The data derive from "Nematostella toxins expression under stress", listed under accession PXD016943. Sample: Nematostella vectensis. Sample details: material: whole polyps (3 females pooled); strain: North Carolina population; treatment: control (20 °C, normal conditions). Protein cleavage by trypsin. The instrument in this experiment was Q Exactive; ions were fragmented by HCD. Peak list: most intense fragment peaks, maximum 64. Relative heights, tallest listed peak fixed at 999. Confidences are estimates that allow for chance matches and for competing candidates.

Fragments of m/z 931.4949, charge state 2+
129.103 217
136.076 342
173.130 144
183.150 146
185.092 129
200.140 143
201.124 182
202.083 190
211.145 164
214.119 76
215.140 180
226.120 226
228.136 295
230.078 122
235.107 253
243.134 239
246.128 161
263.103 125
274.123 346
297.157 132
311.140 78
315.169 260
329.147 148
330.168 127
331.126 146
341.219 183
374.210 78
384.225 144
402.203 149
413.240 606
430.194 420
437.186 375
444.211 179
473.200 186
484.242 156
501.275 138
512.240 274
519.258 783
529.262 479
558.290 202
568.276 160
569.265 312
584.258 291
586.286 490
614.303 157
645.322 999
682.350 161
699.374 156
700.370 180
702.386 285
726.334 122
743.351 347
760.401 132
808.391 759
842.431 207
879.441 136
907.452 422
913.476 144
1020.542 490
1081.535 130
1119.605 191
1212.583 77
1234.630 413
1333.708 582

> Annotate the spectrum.
645.32 y6
808.39 y7
907.45 y8
1020.54 y9
1119.61 y10
1234.63 y11
1333.71 y12
201.12 b2
430.19 b4
529.26 b5
743.35 b7
842.43 b8
129.10 y1-H2O
444.21 y4-NH3
512.24 b5-NH3
726.33 b7-NH3
173.13 a2
402.20 a4
185.09 internal PS
202.08 internal DN-CO
214.12 internal NV
230.08 internal DN
329.15 internal DNV
331.13 internal TDN
413.24 internal VVDV
136.08 imm Y

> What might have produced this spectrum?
{"VTDNVVDVIVYPSAQDK": "strong, 90%"}

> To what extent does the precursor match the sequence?
Calc. m/z 931.4807, error +15.2 ppm.